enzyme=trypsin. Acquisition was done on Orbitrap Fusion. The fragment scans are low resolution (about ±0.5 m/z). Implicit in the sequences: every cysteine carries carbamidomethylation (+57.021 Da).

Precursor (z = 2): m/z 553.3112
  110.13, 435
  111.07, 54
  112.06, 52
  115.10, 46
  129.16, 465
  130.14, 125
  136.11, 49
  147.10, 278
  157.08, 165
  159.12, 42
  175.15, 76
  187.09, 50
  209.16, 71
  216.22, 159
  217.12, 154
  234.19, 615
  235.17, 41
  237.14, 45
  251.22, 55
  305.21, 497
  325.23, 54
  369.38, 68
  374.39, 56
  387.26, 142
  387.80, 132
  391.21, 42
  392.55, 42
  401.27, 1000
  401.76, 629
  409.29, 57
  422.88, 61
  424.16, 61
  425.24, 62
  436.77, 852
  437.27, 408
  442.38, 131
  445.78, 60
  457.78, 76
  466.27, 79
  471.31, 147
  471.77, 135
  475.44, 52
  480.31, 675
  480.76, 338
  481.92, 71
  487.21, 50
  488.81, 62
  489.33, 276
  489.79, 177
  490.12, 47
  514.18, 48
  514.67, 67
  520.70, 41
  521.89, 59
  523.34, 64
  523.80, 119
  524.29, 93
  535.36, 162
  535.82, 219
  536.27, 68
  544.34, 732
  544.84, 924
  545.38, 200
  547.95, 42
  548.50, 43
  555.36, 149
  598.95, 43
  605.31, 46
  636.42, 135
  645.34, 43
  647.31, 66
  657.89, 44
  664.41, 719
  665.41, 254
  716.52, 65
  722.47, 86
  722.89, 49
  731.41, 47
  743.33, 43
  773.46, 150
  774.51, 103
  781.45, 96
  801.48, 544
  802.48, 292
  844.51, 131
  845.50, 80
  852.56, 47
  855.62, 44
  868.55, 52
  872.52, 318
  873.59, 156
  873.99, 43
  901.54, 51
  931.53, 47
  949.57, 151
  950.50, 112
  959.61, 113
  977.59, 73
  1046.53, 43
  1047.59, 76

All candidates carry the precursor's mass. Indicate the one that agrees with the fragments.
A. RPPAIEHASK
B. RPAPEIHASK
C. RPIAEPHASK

Answer: B

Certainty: 99%
Fragment ions: {"H immonium": 110.13, "a1": 129.16, "y1": 147.10, "y2-H2O": 216.22, "y2": 234.19, "b2-NH3": 237.14, "y3": 305.21, "b3": 325.23, "y7++": 391.21, "b7++": 401.27, "y4-NH3": 425.24, "b8++": 436.77, "y4": 442.38, "b9++": 480.31, "a5": 523.34, "p-H2O++": 544.34, "y5": 555.36, "a6": 636.42, "b6-NH3": 647.31, "b6": 664.41, "b6 13C": 665.41, "a7": 773.46, "y7": 781.45, "b7": 801.48, "b7 13C": 802.48, "a8": 844.51, "y8": 852.56, "b8": 872.52, "b8 13C": 873.59, "y9": 949.57, "y9 13C": 950.50, "b9": 959.61}